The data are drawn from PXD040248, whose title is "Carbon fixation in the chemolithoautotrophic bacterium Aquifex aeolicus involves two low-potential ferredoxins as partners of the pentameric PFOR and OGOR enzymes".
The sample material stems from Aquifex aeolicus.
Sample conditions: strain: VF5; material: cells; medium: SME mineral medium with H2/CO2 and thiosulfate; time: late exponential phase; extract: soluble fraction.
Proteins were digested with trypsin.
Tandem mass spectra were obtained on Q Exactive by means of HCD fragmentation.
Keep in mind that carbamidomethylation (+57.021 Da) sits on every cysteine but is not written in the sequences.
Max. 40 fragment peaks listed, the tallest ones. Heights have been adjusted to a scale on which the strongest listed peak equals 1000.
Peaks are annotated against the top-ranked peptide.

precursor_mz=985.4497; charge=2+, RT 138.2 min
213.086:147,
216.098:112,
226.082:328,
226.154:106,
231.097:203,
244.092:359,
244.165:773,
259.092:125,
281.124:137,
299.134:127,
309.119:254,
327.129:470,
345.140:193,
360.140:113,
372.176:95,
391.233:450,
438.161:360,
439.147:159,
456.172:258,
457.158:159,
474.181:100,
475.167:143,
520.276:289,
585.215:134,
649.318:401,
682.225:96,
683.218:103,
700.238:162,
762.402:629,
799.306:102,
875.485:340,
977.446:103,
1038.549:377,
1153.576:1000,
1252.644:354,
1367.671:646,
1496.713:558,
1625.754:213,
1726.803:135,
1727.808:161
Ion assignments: {"y2+": 244.165, "y3+": 391.233, "y4+": 520.276, "y5+": 649.318, "y6+": 762.402, "y7+": 875.485, "y8+": 1038.549, "y9+": 1153.576, "y10+": 1252.644, "y11+": 1367.671, "y12+": 1496.713, "y13+": 1625.754, "y14+": 1726.803, "b2+": 244.092, "b3+": 345.140, "b4+": 474.181, "y2-H2O+": 226.154, "b2-H2O+": 226.082, "b3-H2O+": 327.129, "b4-H2O+": 456.172, "b4-NH3+": 457.158, "b5-H2O+": 585.215, "b6-H2O+": 700.238, "b7-H2O+": 799.306, "a2+": 216.098, "TE-H2O internal": 213.086, "TE internal": 231.097, "EE internal": 259.092, "TEE internal": 360.140, "LEE internal": 372.176, "TEED internal": 475.167, "y14+ 13C": 1727.808}
Sequence: ENTEEDVDYILEEFPK, 0.99
Chemical formula: C87H128N18O34
Matched intensity: 88%
Cleavages seen: 13 of 15
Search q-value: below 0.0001
Stretches of unproven order: E1-N2, P15-K16